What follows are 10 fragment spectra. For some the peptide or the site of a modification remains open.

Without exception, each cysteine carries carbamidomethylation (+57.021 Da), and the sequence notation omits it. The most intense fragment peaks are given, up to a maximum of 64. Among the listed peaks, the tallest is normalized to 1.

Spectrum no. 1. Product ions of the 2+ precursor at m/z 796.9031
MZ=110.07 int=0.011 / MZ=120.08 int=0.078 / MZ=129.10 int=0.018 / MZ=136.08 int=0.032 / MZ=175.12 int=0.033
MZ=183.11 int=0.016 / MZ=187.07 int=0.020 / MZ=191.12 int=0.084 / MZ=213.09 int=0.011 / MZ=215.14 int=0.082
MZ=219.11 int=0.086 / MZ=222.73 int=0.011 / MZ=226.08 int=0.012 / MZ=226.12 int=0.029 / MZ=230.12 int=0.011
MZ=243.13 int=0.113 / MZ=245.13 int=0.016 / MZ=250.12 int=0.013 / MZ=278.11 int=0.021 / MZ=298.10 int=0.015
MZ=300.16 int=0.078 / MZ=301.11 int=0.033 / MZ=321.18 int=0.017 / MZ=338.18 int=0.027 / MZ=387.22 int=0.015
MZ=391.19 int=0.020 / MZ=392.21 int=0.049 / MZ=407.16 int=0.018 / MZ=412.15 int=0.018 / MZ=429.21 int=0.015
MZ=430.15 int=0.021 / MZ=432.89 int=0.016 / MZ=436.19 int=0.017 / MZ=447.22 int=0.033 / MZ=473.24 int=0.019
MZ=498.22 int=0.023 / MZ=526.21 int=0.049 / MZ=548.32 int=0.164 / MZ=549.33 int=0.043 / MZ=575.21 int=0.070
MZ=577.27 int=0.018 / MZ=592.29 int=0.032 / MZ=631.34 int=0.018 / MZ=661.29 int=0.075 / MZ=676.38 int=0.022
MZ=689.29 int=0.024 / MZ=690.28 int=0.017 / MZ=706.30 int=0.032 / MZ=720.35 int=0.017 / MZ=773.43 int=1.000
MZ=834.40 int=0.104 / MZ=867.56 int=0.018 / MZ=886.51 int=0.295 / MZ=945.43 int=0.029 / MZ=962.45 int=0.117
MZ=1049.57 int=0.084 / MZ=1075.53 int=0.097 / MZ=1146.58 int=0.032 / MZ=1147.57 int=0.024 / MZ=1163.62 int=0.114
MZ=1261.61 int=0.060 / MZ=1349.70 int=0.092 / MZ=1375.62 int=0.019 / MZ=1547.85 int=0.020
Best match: IEGENYLPQPIYR as its M+1 isotope (0.90)
Peaks accounted for:
ion	m/z
Imm-Y	136.08
y1	175.12
int EG	187.07
a2	215.14
int PQ	226.12
b2	243.13
int NY-CO	250.12
int NY	278.11
b3	300.16
int GEN	301.11
y2	338.18
y6++	387.22
int NYL	391.19
int ENY	407.16
int EGEN	430.15
b5-NH3	526.21
y4	548.32
y5	676.38
b6	706.30
y6	773.43
y7	886.51
y8	1049.57
y9-NH3	1146.58
y9	1163.62
y11	1349.70

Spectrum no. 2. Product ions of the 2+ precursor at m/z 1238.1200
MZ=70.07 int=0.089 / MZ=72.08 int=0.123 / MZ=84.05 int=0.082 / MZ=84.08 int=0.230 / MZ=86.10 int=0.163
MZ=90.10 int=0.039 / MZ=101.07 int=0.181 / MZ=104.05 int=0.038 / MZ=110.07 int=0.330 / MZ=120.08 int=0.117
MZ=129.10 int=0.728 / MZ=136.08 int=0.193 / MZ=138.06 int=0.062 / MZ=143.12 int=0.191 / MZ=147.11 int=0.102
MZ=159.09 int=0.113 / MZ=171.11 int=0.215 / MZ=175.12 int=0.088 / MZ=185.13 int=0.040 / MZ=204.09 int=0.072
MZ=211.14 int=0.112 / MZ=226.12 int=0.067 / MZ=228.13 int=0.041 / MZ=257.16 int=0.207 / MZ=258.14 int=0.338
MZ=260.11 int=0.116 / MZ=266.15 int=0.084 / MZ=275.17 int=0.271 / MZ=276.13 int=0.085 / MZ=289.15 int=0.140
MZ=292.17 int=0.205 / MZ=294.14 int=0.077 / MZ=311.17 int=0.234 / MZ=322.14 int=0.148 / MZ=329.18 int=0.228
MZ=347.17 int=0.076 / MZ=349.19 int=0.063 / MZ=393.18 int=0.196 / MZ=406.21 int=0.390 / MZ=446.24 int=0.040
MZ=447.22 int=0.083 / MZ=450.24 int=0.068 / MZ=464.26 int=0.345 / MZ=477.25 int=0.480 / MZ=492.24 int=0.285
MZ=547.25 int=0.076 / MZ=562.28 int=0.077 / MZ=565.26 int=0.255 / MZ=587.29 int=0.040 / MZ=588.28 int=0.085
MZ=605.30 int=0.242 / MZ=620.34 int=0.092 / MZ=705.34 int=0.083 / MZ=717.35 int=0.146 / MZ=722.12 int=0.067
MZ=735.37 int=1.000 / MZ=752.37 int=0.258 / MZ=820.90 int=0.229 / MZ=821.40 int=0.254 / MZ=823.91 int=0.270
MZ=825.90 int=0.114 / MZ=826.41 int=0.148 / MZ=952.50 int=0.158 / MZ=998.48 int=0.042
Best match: AVTGYKDPYTGQQISLFQAMQK as its M+1 isotope (0.80); or AVTGYKDPYTGQ(deam)QISLFQAMQK (0.05)
Peaks accounted for, taking the likeliest candidate:
ion	m/z
Imm-P	70.07
Imm-V	72.08
Imm-Q-NH3	84.05
Imm-K-NH3	84.08
Imm-L/I	86.10
Imm-Q	101.07
Imm-M	104.05
Imm-F	120.08
y1-H2O	129.10
Imm-Y	136.08
a2	143.12
y1	147.11
b2	171.11
y2-H2O	257.16
y2-NH3	258.14
int MQ	260.11
y2	275.17
int FQ	276.13
int YK	292.17
b4-H2O	311.17
int TGY	322.14
b4	329.18
int FQA	347.17
int GYK	349.19
y3	406.21
int TGYK	450.24
y4	477.25
b5	492.24
int PYTGQ	547.25
y5-NH3	588.28
y5	605.30
b6	620.34
b13++	705.34
b7-H2O	717.35
b7	735.37
y6	752.37
y8	952.50

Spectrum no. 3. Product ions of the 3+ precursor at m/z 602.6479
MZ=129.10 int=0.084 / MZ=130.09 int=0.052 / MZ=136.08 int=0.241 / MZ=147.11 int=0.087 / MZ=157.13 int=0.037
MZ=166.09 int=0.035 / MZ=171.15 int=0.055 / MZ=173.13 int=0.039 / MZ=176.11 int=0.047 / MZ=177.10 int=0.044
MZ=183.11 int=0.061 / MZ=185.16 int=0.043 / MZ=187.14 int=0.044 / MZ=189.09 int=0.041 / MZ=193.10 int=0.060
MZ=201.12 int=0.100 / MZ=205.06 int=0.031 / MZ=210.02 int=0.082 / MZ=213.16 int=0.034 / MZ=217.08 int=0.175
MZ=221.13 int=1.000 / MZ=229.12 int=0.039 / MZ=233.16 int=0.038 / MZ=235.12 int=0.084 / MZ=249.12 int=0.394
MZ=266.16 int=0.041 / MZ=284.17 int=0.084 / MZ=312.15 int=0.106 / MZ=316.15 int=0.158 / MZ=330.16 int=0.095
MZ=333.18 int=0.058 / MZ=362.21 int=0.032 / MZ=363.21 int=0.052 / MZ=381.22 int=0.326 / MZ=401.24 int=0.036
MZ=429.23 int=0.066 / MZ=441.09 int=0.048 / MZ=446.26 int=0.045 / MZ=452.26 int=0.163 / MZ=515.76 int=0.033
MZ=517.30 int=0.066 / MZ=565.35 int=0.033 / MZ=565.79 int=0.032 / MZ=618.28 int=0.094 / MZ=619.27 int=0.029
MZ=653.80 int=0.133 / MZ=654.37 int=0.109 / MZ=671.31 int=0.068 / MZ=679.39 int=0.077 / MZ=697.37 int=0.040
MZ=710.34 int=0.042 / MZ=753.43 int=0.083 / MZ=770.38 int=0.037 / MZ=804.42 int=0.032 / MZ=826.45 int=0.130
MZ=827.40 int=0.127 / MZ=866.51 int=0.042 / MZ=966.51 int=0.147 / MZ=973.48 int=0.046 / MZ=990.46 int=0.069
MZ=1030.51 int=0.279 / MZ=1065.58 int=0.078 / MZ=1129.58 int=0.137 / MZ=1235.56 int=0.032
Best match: TFLSEVVGM(ox)FNIAPHK (0.99)
Peaks accounted for:
ion	m/z
y1-H2O	129.10
y1-NH3	130.09
y1	147.11
int LS-CO	173.13
int LS-H2O	183.11
int SE-CO	189.09
int LS	201.12
int GM(ox)	205.06
int SE	217.08
a2	221.13
int EV	229.12
int PH	235.12
b2	249.12
y2-H2O	266.16
y2	284.17
int LSE-H2O	312.15
int SEV	316.15
int LSE	330.16
b3	362.21
y3-H2O	363.21
y3	381.22
int LSEV	429.23
y4	452.26
y9++	515.76
y5	565.35
y6	679.39
y7	826.45
y9-CH4SO	966.51
y8	973.48
y9	1030.51
y10-CH4SO	1065.58
y10	1129.58

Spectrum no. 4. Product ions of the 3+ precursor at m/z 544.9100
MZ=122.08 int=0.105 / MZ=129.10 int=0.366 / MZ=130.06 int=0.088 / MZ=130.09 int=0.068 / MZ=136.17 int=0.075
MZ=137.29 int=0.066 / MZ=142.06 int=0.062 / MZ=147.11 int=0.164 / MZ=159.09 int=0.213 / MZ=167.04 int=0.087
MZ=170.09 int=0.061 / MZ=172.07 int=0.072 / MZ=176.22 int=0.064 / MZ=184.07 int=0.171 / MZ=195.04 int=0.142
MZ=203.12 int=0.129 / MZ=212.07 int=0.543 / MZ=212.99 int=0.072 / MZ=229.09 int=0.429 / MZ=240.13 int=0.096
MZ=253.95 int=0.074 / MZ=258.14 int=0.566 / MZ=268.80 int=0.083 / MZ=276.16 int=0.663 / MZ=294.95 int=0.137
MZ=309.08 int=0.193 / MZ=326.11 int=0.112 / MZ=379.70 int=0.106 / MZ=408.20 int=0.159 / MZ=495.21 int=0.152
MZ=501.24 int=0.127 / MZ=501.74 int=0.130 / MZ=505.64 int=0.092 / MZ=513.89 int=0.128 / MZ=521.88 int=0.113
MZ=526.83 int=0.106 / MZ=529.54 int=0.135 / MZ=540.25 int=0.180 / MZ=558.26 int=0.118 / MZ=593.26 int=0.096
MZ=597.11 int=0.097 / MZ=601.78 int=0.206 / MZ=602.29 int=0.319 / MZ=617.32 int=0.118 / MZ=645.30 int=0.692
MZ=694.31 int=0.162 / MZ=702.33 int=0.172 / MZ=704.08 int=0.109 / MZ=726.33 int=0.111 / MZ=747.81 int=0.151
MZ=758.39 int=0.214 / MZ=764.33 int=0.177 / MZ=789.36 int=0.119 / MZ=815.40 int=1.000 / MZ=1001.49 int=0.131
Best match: NNNSSNWGGGRPDEK as its M+1 isotope (0.90)
Peaks accounted for:
ion	m/z
y1-H2O	129.10
y1-NH3	130.09
y1	147.11
Imm-W	159.09
int GGG	172.07
b2-NH3	212.07
b2	229.09
y2-H2O	258.14
y2	276.16
b3-NH3	326.11
y7++	379.70
y8++	408.20
y9++	501.24
y9++ isotope	501.74
y10++	558.26
y11-NH3++	593.26
y11++	601.78
y12++	645.30
y13++	702.33
y7	758.39
y8	815.40
y9	1001.49

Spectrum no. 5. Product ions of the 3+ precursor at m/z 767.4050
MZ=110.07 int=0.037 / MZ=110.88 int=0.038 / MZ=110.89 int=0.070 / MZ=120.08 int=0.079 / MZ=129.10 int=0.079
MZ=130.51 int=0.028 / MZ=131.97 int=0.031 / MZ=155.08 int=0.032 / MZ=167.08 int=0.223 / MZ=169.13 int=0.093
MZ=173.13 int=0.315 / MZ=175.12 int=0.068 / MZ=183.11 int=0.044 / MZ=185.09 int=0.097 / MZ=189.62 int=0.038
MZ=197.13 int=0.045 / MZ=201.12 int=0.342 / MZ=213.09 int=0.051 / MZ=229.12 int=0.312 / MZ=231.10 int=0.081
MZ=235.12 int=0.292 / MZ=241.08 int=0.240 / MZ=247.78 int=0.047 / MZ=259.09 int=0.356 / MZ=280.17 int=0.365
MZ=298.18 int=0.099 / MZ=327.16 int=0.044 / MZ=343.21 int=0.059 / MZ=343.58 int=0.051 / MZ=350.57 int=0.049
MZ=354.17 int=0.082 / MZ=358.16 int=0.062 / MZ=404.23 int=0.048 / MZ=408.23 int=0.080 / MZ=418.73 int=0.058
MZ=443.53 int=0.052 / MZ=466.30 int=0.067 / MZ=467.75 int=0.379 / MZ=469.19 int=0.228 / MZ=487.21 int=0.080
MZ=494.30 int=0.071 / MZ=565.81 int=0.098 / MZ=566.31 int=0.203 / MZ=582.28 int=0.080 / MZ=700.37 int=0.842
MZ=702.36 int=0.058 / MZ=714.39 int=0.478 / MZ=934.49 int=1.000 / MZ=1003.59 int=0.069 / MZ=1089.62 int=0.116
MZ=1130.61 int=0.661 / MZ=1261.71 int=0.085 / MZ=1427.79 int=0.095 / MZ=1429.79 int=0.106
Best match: EEIDLSSVPSLPVPHPAQTQR (0.90)
Peaks accounted for:
ion	m/z
Imm-H	110.07
int PS-H2O	167.08
int VP-CO	169.13
int LS-CO	173.13
y1	175.12
int LS-H2O	183.11
int PS	185.09
int VP	197.13
int LS	201.12
int ID	229.12
a2	231.10
int PH	235.12
b2-H2O	241.08
b2	259.09
int PSL-H2O	280.17
int PSL	298.18
b3-H2O	354.17
int EID	358.16
y3	404.23
y8++	467.75
b4-H2O	469.19
b4	487.21
int PSLPV	494.30
y10++	565.81
b5-H2O	582.28
y6	700.37
y13++	714.39
y8	934.49
y10	1130.61
y13	1427.79

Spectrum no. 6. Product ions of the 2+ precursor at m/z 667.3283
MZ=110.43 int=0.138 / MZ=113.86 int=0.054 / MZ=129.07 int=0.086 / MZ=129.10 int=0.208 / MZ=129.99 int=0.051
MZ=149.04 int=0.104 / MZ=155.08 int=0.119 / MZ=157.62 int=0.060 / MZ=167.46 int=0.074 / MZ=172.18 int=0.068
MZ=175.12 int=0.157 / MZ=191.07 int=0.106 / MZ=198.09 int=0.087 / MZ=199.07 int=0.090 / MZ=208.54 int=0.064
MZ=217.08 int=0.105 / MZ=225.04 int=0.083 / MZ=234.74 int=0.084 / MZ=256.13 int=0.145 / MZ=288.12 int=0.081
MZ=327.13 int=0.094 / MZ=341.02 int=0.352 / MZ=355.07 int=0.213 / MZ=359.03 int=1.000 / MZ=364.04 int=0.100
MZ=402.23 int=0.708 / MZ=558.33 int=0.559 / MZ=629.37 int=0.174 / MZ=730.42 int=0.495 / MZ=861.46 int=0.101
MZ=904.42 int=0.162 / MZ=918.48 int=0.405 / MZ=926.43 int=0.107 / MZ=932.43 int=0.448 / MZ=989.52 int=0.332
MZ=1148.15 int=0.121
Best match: GASQ(deam)AGMTAPGTKR (0.99)
Peaks accounted for:
ion	m/z
b2	129.07
y1	175.12
b3-H2O	198.09
int PGT	256.13
int ASQ(deam)	288.12
b4-H2O	327.13
y5	558.33
y6	629.37
y7	730.42
y8	861.46
y9	918.48
y10	989.52

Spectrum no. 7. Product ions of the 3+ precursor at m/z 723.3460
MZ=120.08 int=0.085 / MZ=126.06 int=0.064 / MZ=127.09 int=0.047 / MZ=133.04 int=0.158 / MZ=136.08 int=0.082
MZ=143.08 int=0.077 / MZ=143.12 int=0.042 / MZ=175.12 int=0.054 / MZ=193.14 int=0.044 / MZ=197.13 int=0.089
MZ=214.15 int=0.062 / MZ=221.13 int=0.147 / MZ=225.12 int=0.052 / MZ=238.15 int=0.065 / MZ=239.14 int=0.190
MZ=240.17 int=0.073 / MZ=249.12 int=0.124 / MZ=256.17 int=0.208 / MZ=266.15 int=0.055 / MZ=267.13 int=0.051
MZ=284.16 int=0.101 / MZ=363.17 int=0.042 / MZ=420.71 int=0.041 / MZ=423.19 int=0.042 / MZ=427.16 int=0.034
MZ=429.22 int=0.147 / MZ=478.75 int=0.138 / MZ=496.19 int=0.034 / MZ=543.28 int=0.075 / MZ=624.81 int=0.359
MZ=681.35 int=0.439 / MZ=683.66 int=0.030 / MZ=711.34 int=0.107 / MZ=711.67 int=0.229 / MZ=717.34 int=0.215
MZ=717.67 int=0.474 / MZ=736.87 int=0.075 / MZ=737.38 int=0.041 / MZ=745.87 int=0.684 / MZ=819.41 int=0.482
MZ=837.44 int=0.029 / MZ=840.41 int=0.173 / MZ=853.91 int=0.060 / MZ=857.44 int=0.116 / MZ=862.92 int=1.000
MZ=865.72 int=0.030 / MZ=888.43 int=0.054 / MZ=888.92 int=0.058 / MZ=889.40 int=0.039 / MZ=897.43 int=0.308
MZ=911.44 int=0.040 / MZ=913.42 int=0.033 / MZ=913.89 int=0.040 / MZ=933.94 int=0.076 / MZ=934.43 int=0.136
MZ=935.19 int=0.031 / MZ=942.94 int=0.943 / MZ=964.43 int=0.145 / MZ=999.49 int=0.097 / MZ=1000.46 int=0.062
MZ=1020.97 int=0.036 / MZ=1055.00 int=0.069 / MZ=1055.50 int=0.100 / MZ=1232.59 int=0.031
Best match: (ac)-QLCSFEIYEVPWENRR (0.99)
Peaks accounted for:
ion	m/z
Imm-F	120.08
Imm-C(cam)	133.04
Imm-Y	136.08
a1	143.08
y1	175.12
int VP	197.13
a2	256.17
b2-H2O	266.15
b2-NH3	267.13
b2	284.16
y6-NH3++	420.71
b3-NH3	427.16
y6++	429.22
y7++	478.75
y8++	543.28
y9++	624.81
y10++	681.35
precursor-H2O+++	717.34
precursor-NH3+++	717.67
y11-H2O++	736.87
y11++	745.87
y12++	819.41
y6-NH3	840.41
y13-H2O++	853.91
y6	857.44
y13++	862.92
y14-H2O++	933.94
y14-NH3++	934.43
y14++	942.94
y15++	999.49

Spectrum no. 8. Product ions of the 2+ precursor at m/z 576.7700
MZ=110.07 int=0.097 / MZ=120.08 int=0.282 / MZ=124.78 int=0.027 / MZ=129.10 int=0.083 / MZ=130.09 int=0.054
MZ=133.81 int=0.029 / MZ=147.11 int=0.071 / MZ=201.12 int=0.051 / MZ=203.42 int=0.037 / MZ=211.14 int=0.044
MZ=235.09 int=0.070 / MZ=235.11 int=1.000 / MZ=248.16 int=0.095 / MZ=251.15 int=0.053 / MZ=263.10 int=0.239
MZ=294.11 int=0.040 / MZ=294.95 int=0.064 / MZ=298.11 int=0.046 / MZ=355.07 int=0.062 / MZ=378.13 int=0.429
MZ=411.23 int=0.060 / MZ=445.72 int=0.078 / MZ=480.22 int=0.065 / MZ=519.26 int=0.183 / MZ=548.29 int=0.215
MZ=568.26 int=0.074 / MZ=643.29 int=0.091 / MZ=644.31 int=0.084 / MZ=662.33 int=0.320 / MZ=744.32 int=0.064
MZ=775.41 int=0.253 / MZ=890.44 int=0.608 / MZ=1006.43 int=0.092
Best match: N(deam)FDINHYTK (0.99)
Peaks accounted for:
ion	m/z
Imm-H	110.07
Imm-F	120.08
y1-H2O	129.10
y1-NH3	130.09
y1	147.11
a2	235.11
y2	248.16
b2	263.10
b3	378.13
y3	411.23
y7++	445.72
int DINH	480.22
y8++	519.26
y4	548.29
precursor-NH3++	568.26
y5	662.33
y6	775.41
y7	890.44
b8	1006.43

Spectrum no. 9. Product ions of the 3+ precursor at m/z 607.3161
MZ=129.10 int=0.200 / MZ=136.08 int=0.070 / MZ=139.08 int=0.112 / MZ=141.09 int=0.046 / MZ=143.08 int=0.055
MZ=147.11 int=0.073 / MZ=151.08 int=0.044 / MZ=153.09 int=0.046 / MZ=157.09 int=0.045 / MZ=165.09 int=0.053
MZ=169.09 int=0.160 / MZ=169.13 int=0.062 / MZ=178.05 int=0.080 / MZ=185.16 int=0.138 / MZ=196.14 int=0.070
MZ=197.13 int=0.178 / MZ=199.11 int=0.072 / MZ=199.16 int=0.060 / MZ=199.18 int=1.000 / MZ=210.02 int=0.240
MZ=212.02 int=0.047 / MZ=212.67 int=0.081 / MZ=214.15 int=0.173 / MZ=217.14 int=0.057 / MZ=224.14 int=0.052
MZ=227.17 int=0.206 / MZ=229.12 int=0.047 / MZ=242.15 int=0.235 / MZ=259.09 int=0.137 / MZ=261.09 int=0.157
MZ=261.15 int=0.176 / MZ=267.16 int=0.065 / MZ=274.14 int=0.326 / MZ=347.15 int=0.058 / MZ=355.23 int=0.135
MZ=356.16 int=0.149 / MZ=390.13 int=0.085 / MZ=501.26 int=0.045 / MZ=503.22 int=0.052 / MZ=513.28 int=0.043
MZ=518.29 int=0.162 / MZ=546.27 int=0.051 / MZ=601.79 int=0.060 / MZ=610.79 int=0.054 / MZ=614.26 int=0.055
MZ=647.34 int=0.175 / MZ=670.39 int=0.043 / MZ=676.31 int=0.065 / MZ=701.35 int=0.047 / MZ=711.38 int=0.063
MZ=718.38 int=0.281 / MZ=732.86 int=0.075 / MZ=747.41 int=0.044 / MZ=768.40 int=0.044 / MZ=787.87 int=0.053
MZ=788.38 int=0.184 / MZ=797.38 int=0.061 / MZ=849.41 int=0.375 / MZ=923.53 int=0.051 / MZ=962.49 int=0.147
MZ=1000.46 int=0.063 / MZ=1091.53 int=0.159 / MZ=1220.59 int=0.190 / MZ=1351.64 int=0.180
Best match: LIQLMEEIMAEKENK as its M+1 isotope (0.90)
Peaks accounted for:
ion	m/z
y1-H2O	129.10
y1	147.11
a2	199.18
int IQ-CO	214.15
b2	227.17
int IQ	242.15
int EE	259.09
int ME	261.09
y2	261.15
b3	355.23
int MEE	390.13
y4-NH3	501.26
y4	518.29
y9++	546.27
y10-H2O++	601.79
y10++	610.79
y5	647.34
y11++	676.31
y6-NH3	701.35
b6-NH3	711.38
y6	718.38
y12++	732.86
y13-H2O++	787.87
y13-NH3++	788.38
y7	849.41
y8	962.49
y9	1091.53
y10	1220.59
y11	1351.64

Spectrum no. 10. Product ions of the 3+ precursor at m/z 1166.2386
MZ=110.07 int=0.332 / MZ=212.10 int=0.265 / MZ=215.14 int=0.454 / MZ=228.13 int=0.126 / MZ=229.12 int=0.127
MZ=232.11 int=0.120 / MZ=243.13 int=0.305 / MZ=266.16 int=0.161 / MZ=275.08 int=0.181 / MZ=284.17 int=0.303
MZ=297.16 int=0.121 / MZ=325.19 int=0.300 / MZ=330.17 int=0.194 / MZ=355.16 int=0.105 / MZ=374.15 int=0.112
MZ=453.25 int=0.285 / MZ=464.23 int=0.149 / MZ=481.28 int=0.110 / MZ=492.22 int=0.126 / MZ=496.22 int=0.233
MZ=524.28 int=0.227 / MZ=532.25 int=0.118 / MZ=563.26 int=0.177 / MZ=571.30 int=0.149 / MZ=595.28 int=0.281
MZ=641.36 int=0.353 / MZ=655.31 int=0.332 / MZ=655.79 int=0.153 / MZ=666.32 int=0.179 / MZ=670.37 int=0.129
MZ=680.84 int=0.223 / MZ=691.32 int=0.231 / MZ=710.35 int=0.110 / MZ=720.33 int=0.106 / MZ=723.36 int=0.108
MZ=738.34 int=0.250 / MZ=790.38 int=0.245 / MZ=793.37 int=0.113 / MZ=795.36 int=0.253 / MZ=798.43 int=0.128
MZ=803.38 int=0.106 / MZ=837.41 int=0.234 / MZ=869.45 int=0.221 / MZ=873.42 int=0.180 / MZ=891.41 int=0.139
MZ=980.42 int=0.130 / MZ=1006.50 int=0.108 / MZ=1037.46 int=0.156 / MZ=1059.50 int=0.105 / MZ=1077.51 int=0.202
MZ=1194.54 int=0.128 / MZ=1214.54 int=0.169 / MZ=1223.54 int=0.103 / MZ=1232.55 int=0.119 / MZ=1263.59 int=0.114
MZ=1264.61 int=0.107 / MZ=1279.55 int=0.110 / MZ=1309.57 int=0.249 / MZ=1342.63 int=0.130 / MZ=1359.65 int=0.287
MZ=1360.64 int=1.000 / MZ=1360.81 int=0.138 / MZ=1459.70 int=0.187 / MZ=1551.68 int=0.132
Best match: IEPSSSHVAEGQTLDLNCVVPGQ(deam)AHAQVTWHK (0.50); or IEPSSSHVAEGQ(deam)TLDLNCVVPGQAHAQVTWHK (0.30); or IEPSSSHVAEGQTLDLN(deam)CVVPGQAHAQVTWHK (0.05)
Peaks accounted for, taking the likeliest candidate:
ion	m/z
Imm-H	110.07
a2	215.14
b2	243.13
y2-H2O	266.16
y2	284.17
int TLD	330.17
int PGQ(deam)A	355.16
int NCV	374.15
int PGQ(deam)AH	492.22
int PSSSH	496.22
int PGQ(deam)AHA	563.26
y4	571.30
y10-NH3++	595.28
y5	670.37
y12++	680.84
b14-NH3++	710.35
b7-H2O	720.33
b7	738.34
y6	798.43
b8	837.41

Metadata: The material is from Homo sapiens. The proteins were cleaved with trypsin. Fragmentation used: HCD.